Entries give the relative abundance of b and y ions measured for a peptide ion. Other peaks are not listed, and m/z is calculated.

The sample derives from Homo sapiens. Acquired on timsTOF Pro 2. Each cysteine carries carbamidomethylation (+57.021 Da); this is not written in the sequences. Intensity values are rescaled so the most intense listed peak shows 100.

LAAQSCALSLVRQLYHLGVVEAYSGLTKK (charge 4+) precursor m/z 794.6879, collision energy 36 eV
256.166; 54 b3
275.208; 38 y2
317.200; 49 y6(2+)
376.255; 53 y3
384.224; 73 b4
434.250; 43 y8(2+)
471.256; 20 b5
489.340; 23 y4
546.361; 15 y5
548.306; 46 y10(2+)
597.840; 39 y11(2+)
631.287; 21 b6
633.393; 43 y6
682.893; 40 y13(2+)
699.880; 49 b13(2+)
702.324; 29 b7
751.422; 31 y14(2+)
756.422; 45 b14(2+)
796.456; 76 y7
815.408; 7 b8
832.954; 21 y15(2+)
837.953; 40 b15(2+)
867.493; 67 y8
889.496; 39 y16(2+)
906.483; 59 b16(2+)
953.525; 20 y17(2+)
963.025; 16 b17(2+)
996.536; 100 y9
1015.524; 25 b10
1031.576; 13 y18(2+)
1041.070; 29 b19(2+)
1081.110; 29 y19(2+)
1095.604; 51 y10
1137.652; 32 y20(2+)
1155.125; 22 b21(2+)
1181.168; 35 y21(2+)
1190.644; 39 b22(2+)
1194.673; 28 y11
1237.710; 27 y22(2+)
1251.694; 58 y12
1364.778; 23 y13
1396.760; 31 y25(2+)
1398.752; 43 b13
1460.789; 3 y26(2+)
1501.837; 22 y14

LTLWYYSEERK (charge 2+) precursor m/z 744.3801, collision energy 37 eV
303.214; 42 y2
328.223; 37 b3
432.257; 30 y3
514.302; 30 b4
561.299; 24 y4
648.331; 41 y5
677.366; 39 b5
811.394; 67 y6
840.429; 9 b6
974.458; 100 y7
1056.504; 10 b8
1160.537; 47 y8
1185.546; 9 b9
1273.621; 16 y9

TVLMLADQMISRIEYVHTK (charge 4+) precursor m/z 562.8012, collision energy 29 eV
248.160; 62 y2
445.248; 67 b4
484.288; 87 y4
558.332; 54 b5
566.809; 100 y9(2+)
623.351; 67 y10(2+)
629.369; 24 b6
688.871; 79 y11(2+)
744.396; 88 b7
752.901; 55 y12(2+)
810.414; 68 y13(2+)
845.933; 44 y14(2+)
902.475; 84 y15(2+)
967.995; 7 y16(2+)
1051.542; 43 b18(2+)

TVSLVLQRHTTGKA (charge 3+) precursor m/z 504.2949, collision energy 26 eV
201.123; 11 b2
275.171; 12 y3
477.267; 10 y5
506.288; 11 y9(2+)
555.823; 7 y10(2+)
612.365; 12 y11(2+)
614.326; 9 y6
647.367; 16 b12(2+)
655.881; 100 y12(2+)
898.485; 13 y8
1011.569; 4 y9
1110.638; 6 y10

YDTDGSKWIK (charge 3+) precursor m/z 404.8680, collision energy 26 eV
359.716; 43 y6(2+)
446.276; 45 y3
467.753; 45 y8(2+)
525.267; 67 y9(2+)
574.371; 28 y4
718.425; 100 y6
767.321; 15 b7
833.452; 28 y7
934.499; 21 y8